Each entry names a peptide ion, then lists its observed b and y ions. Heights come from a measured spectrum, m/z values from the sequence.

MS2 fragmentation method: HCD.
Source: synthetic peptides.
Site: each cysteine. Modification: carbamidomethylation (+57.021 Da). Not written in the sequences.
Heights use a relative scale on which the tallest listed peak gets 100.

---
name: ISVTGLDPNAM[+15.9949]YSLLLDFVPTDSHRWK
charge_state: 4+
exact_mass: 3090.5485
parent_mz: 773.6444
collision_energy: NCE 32
peakList:
  147.113: 8.7  # y(1)
  201.123: 41.4  # b(2)
  300.192: 4.8  # b(3)
  333.192: 5.7  # y(2)
  357.196: 2.4  # y(5)^2
  401.239: 13.6  # b(4)
  458.261: 9.0  # b(5)
  513.759: 61.8  # y(8)^2
  563.294: 9.6  # y(9)^2
  571.345: 16.1  # b(6)
  605.325: 5.2  # y(15)^3
  626.352: 4.0  # y(4)
  636.828: 15.7  # y(10)^2
  686.372: 18.8  # b(7)
  694.341: 32.1  # y(11)^2
  713.384: 15.4  # y(5)
  750.883: 37.3  # y(12)^2
  802.735: 23.0  # y(20)^3
  807.425: 37.8  # y(13)^2
  828.411: 4.4  # y(6)
  841.078: 3.7  # y(21)^3
  863.967: 24.3  # y(14)^2
  897.468: 14.3  # b(9)
  907.483: 35.3  # y(15)^2
  929.459: 5.6  # y(7)
  968.505: 13.1  # b(10)
  989.015: 25.4  # y(16)^2
  1026.512: 100.0  # y(8)
  1062.533: 14.4  # y(17)^2
  1098.051: 5.0  # y(18)^2
  1115.540: 11.9  # b(11)
  1125.580: 7.9  # y(9)
  1203.599: 10.0  # y(20)^2
  1272.648: 5.1  # y(10)
  1387.675: 8.3  # y(11)

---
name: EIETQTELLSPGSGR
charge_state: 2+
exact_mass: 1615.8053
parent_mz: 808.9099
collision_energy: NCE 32
peakList:
  175.119: 3.6  # y(1)
  232.140: 4.3  # y(2)
  243.134: 20.0  # b(2)
  319.172: 2.5  # y(3)
  372.177: 10.5  # b(3)
  376.194: 5.5  # y(4)
  473.247: 99.6  # y(5)
  560.279: 100.0  # y(6)
  572.801: 0.3  # y(11)^2
  601.283: 3.6  # b(5)
  673.363: 48.9  # y(7)
  702.330: 4.7  # b(6)
  786.447: 39.2  # y(8)
  831.373: 3.1  # b(7)
  915.489: 28.4  # y(9)
  944.457: 2.1  # b(8)
  1016.537: 49.2  # y(10)
  1057.541: 0.7  # b(9)
  1144.596: 15.6  # y(11)
  1245.643: 18.9  # y(12)
  1374.686: 10.0  # y(13)

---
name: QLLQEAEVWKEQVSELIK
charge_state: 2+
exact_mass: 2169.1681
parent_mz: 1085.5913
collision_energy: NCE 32
peakList:
  147.113: 31.3  # y(1)
  242.150: 100.0  # b(2)
  260.197: 39.1  # y(2)
  355.234: 72.4  # b(3)
  373.281: 33.4  # y(3)
  483.293: 18.3  # b(4)
  502.324: 15.2  # y(4)
  589.356: 50.7  # y(5)
  612.335: 21.7  # b(5)
  613.332: 8.6  # b(10)^2
  683.372: 19.7  # b(6)
  688.424: 18.5  # y(6)
  741.883: 4.5  # b(12)^2
  779.927: 4.6  # y(13)^2
  812.415: 23.1  # b(7)
  816.483: 21.3  # y(7)
  844.449: 5.0  # y(14)^2
  899.455: 15.7  # b(15)^2
  908.478: 15.4  # y(15)^2
  911.483: 31.1  # b(8)
  945.525: 51.0  # y(8)
  965.020: 41.5  # y(16)^2
  1021.562: 4.3  # y(17)^2
  1073.620: 56.0  # y(9)
  1097.563: 15.3  # b(9)
  1259.699: 80.1  # y(10)
  1358.768: 33.1  # y(11)
  1487.810: 16.9  # y(12)
  1558.848: 20.2  # y(13)
  1687.890: 8.9  # y(14)